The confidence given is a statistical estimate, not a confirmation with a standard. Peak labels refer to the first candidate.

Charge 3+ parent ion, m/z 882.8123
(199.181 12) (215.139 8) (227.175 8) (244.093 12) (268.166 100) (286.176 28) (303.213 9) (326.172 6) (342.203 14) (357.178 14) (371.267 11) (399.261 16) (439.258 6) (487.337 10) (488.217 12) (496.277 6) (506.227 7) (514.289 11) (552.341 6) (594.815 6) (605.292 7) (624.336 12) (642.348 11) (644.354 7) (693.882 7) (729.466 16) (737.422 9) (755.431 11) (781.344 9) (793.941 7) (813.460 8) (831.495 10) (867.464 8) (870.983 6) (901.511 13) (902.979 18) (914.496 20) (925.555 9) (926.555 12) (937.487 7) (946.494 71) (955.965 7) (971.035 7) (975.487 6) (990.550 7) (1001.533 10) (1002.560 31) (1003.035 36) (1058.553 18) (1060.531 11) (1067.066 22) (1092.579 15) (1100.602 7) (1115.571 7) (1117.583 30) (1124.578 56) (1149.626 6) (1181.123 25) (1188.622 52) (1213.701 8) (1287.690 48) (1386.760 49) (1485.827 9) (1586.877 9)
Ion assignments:
- 303.213: y(2) +RK
- 487.337: y(4) +AI
- 729.466: y(6) +LE
- 901.511: y(8) +GD
- 1002.560: y(9) +T
- 1117.583: y(10) +D
- 1188.622: y(11) +A
- 594.815: y(11)^2
- 1287.690: y(12) +V
- 644.354: y(12)^2
- 1386.760: y(13) +V
- 693.882: y(13)^2
- 1485.827: y(14) +V
- 1586.877: y(15) +T
- 793.941: y(15)^2
- 867.464: y(16)^2 +M[+15.9949]
- 902.979: y(17)^2 +A
- 946.494: y(18)^2 +S
- 1003.035: y(19)^2 +L
- 1067.066: y(20)^2 +Q
- 1124.578: y(21)^2 +D
- 1181.123: y(22)^2 +L
- 286.176: b(3) +ATL
- 399.261: b(4) +L
- 514.289: b(5) +D
- 642.348: b(6) +Q
- 755.431: b(7) +L
- 1060.531: b(10) +SAM[+15.9949]
- 870.983: y(17)-64^2
- 914.496: y(18)-64^2
- 937.487: y(18)-18^2
- 971.035: y(19)-64^2
- 1058.553: y(20)-17^2
- 1092.579: y(21)-64^2
- 1115.571: y(21)-18^2
- 268.166: b(3)-18
- 496.277: b(5)-18
- 624.336: b(6)-18
- 737.422: b(7)-18
- 371.267: a(4)
- 199.181: int LL-28
- 215.139: int TL
- 227.175: int LL
- 244.093: int DQ
- 342.203: int LLD
- 357.178: int LDQ
Best hit: ATLLDQLSAM[+15.9949]TVVVADTGDLEAIRK [strong]
Modifications: oxidation on M10; Elemental formula: C113H196N30O40S; Calculated monoisotopic mass: 2645.3946 Da; Precursor mass error: +7.7 ppm; Cleavages seen: 18 of 24

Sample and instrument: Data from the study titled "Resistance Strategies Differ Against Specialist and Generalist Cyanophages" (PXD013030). Digest: trypsin. Fragmentation by HCD; spectra measured on Q Exactive.